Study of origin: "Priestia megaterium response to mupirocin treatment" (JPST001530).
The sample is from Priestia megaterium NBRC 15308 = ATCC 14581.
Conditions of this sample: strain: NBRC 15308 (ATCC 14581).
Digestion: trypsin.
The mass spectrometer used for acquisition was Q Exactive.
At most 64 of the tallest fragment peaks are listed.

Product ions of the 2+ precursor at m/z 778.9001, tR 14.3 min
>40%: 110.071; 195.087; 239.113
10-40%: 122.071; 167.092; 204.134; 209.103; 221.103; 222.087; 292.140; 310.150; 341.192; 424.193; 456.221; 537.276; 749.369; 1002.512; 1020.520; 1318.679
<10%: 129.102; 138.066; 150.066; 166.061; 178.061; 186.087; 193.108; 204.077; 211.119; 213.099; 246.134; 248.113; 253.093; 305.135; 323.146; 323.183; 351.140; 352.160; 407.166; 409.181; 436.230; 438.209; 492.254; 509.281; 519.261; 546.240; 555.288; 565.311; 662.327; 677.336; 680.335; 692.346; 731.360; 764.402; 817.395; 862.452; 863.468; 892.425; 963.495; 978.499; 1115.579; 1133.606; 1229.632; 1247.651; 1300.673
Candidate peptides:
- THANIGTIGHVDHGK - confident
Molecular formula: C66H105N23O21 | Error: +0.1 ppm | Intensity explained: 79% | Backbone bonds with an ion: 12 of 14 | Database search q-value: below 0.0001 | Protein's organism: Priestia megaterium
Ion assignments: 239.113 -> b2+, 195.087 -> int(GH), 110.071 -> Imm-H, 310.150 -> b3+, 1020.520 -> y10+, 424.193 -> b4+, 341.192 -> y3+, 167.092 -> int(GH-CO), 537.276 -> b5+, 749.369 -> y7+, 221.103 -> b2-H2O+, 1318.679 -> y13+, 1002.512 -> b10+, 456.221 -> y4+, 209.103 -> int(HA), 204.134 -> y2+, 292.140 -> b3-H2O+, 555.288 -> y5+, 692.346 -> y6+, 1247.651 -> y12+, 253.093 -> int(DH), 129.102 -> y1-H2O+, 323.183 -> y3-H2O+, 519.261 -> b5-H2O+, 509.281 -> a5+, 409.181 -> int(GHVD), 1300.673 -> y13-H2O+, 1229.632 -> y12-H2O+, 352.160 -> int(HVD), 862.452 -> y8+, 731.360 -> y7-H2O+, 1133.606 -> y11+, 186.087 -> int(AN), 677.336 -> b13++, 323.146 -> int(HAN), 211.119 -> a2+, 438.209 -> y4-H2O+, 963.495 -> y9+, 436.230 -> int(HANI), 407.166 -> b4-NH3+